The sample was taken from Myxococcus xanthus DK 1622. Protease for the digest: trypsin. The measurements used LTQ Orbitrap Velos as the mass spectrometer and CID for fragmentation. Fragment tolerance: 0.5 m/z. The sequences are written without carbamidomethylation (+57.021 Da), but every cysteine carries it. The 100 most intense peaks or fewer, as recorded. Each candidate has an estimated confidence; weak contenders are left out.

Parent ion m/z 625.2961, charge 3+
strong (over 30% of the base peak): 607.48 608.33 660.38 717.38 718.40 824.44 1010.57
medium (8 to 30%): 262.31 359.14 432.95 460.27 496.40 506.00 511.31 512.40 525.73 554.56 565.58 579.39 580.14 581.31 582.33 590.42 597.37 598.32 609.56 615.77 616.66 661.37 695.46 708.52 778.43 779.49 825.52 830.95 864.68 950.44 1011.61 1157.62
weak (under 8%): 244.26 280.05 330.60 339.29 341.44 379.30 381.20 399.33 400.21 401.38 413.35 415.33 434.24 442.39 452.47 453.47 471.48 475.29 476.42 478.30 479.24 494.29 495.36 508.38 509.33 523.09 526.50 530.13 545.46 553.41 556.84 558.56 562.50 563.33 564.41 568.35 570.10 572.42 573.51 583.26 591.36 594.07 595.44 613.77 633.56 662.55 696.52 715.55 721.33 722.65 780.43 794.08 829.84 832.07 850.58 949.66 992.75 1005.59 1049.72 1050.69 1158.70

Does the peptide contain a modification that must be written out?
Modifications to report: none.

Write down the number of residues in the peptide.
Peptide length = 16 residues.

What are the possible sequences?
APWQVLEWFGPEGDDK
Est. probability: 99%
Other contenders: none

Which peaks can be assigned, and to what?
m/z 717.38: y7
m/z 660.38: y6
m/z 1010.57: b8
m/z 824.44: b7
m/z 718.40: y7 isotope
m/z 579.39: b9 2+
m/z 432.95: y8 2+
m/z 864.68: b15 2+
m/z 506.00: b8 2+
m/z 359.14: y3-H2O or y7 2+
m/z 1011.61: b8 isotope
m/z 582.33: b5
m/z 825.52: b7 isotope
m/z 525.73: y9 2+
m/z 695.46: b6
m/z 1157.62: b9
m/z 590.42: y10 2+
m/z 661.37: y6 isotope
m/z 262.31: y2
m/z 583.26: b5 isotope
m/z 563.33: y5
m/z 434.24: y4
m/z 1158.70: b9 isotope

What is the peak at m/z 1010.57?
The peak at m/z 1010.57 comes from b8, that is, the first 8 residues (APWQVLEW), charge 1+.

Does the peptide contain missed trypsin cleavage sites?
Missed cleavages: none.

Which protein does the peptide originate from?
5'-nucleotidase family protein (MXAN_2661, Q1D8Z3), residues 268 to 283.